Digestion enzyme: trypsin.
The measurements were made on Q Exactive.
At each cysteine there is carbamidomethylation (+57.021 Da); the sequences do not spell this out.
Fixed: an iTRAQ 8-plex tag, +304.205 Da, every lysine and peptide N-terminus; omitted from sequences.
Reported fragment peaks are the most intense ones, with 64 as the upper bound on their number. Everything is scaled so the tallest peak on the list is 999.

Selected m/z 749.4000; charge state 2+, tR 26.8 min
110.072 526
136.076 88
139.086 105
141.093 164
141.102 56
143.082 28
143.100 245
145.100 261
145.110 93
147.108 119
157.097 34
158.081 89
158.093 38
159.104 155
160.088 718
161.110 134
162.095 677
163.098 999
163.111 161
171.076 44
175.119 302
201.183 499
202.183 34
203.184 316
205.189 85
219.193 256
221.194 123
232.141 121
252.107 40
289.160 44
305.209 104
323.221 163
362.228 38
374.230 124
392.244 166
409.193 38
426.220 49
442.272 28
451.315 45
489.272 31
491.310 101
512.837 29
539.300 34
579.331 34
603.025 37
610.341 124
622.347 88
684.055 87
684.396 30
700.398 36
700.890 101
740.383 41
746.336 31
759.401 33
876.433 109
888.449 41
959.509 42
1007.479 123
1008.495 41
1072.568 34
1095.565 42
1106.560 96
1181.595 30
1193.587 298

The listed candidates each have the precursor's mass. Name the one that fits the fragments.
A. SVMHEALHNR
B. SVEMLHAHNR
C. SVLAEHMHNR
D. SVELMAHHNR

Best fit: A
Matches (b and y ions) = 15 for A, 8 for B, 8 for C and 8 for D.

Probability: 99%
Ion assignments: 110.07: imm. H, 158.09: y1-NH3, 175.12: y1, 289.16: y2, 305.21: cleaved tag, 392.24: b1, 409.19: y3-NH3, 426.22: y3, 491.31: b2, 539.30: y4, 610.34: y5, 622.35: b3, 740.38: precursor-H2O++, 759.40: b4, 876.43: y7, 888.45: b5, 959.51: b6, 1007.48: y8, 1072.57: b7, 1106.56: y9